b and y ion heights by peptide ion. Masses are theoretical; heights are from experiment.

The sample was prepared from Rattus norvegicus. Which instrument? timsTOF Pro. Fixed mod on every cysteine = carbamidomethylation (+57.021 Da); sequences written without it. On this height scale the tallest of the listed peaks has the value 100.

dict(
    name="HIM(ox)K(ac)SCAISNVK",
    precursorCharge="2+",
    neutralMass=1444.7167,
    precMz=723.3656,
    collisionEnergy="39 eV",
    mzs=np.array([246.181,251.150,360.224,398.186,447.256,560.340,568.291,631.377,655.323,791.408,815.354,878.440,886.391,999.475,1048.546,1086.507,1195.581,1200.550,1299.618,1308.665]),
    intensities=np.array([61,100,69,69,56,46,46,65,45,45,33,39,96,53,80,41,33,92,10,33]),
    assignment=["y2","b2","y3","b3","y4","y5","b4","y6","b5","y7","b6","y8","b7","b8","y9","b9","y10","b10","b11","y11"]
)

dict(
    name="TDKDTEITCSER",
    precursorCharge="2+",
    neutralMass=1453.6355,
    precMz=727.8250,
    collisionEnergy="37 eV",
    mzs=np.array([345.177,391.194,460.204,551.224,561.251,652.272,690.294,765.356,803.378,894.399,995.446,1064.456,1110.473,1238.568,1280.531]),
    intensities=np.array([33,29,57,55,43,100,29,58,26,78,59,7,51,23,29]),
    assignment=["b3","y3","b4","y4","b5","y5","b6","y6","b7","y7","y8","b9","y9","y10","b11"]
)

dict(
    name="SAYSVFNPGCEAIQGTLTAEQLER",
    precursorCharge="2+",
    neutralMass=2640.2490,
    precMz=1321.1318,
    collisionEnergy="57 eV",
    mzs=np.array([655.309,674.347,745.384,846.432,1060.563,1245.643,1358.727]),
    intensities=np.array([100,94,98,94,75,61,45]),
    assignment=["b6","y5","y6","y7","y9","y11","y12"]
)

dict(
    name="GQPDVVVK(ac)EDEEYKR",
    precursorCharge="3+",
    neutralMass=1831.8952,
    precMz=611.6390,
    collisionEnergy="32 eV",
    mzs=np.array([233.642,303.214,362.685,420.198,466.277,484.720,569.772,595.320,619.307,619.799,668.841,718.375,724.362,775.888,824.415,839.389,968.432,1138.537,1237.606,1238.590,1336.674,1435.743]),
    intensities=np.array([6,5,11,6,13,1,12,8,7,9,15,14,11,17,100,11,19,8,9,2,4,3]),
    assignment=["y3^2","y2","y5^2","y6^2","y3","y7^2","y8^2","y4","y9^2","b11^2","y10^2","y11^2","y5","y12^2","y13^2","y6","y7","y8","y9","b11","y10","y11"]
)

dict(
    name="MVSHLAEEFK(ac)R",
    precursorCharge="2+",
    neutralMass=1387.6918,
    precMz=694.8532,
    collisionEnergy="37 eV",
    mzs=np.array([231.116,318.148,345.224,455.207,492.293,568.291,621.336,639.328,750.378,768.371,821.415,897.413,934.499,1071.558,1158.590]),
    intensities=np.array([48,55,44,25,26,15,33,43,39,14,100,23,32,11,35]),
    assignment=["b2","b3","y2","b4","y3","b5","y4","b6","y5","b7","y6","b8","y7","y8","y9"]
)

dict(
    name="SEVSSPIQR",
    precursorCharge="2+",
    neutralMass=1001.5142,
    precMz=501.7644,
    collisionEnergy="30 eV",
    mzs=np.array([303.178,316.150,403.182,416.262,513.314,600.346,687.378,700.351,786.447]),
    intensities=np.array([27,14,33,14,25,39,66,20,100]),
    assignment=["y2","b3","b4","y3","y4","y5","y6","b7","y7"]
)

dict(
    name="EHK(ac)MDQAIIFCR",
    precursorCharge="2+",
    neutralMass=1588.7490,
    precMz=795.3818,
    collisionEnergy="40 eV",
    mzs=np.array([267.109,335.150,437.214,482.218,568.255,595.302,683.282,708.386,779.423,811.340,882.377,907.482,995.461,1022.509,1108.546,1153.549,1323.655]),
    intensities=np.array([48,55,82,86,47,58,7,48,41,24,49,40,100,36,18,44,15]),
    assignment=["b2","y2","b3","y3","b4","y4","b5","y5","y6","b6","b7","y7","b8","y8","b9","y9","y10"]
)

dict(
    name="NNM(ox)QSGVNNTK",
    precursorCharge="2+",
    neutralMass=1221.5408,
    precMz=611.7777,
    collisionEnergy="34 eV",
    mzs=np.array([229.093,376.129,476.246,504.187,632.336,719.368,847.427,994.462]),
    intensities=np.array([54,71,100,58,71,53,20,33]),
    assignment=["b2","b3","y4","b4","y6","y7","y8","y9"]
)